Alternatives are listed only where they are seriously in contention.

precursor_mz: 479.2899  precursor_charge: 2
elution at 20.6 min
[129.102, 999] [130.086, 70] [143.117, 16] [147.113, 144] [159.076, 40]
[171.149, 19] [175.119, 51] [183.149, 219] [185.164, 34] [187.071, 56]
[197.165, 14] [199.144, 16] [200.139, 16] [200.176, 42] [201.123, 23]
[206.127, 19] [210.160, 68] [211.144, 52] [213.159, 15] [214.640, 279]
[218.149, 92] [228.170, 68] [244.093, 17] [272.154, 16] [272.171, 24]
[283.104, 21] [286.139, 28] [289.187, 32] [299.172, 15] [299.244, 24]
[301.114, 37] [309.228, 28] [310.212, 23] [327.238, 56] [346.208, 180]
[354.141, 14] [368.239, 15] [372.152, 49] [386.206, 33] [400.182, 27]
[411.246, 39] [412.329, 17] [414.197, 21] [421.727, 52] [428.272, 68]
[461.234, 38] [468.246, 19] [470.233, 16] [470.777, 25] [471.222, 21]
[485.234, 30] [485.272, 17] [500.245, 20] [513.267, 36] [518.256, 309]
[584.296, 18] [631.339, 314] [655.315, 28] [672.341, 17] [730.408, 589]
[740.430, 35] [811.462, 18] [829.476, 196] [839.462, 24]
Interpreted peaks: y1 at 147.113, y2 at 218.149, y3 at 289.187, y4 at 346.208, y5 at 461.234, y6 at 518.256, y7 at 631.339, y8 at 730.408, y9 at 829.476, b2 at 228.170, b3 at 327.238, b8 at 740.430, b9 at 811.462, y1-18 at 129.102, y1-17 at 130.086, y2-18 at 200.139, y2-17 at 201.123, y6-18 at 500.245, b2-18 at 210.160, b2-17 at 211.144, b3-18 at 309.228, b3-17 at 310.212, a2 at 200.176, a3 at 299.244, p-17(2+) at 470.777, int. VV-28 at 171.149, int. VI-28 at 185.164, int. VV at 199.144, int. VI at 213.159, int. DGA at 244.093, int. IGD at 286.139, int. GDGA at 301.114
Leading candidate: KVVIGDGAAK 99%
Formula: C42H76N12O13 | Precursor error: -0.2 ppm | Matched intensity: 73% | Bond coverage: 9 of 9 | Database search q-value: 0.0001 | Residues whose order the peaks leave open: none

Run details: Origin (species): Marchantia polymorpha. Protease used: trypsin. Instrument: Orbitrap Exploris 480, HCD.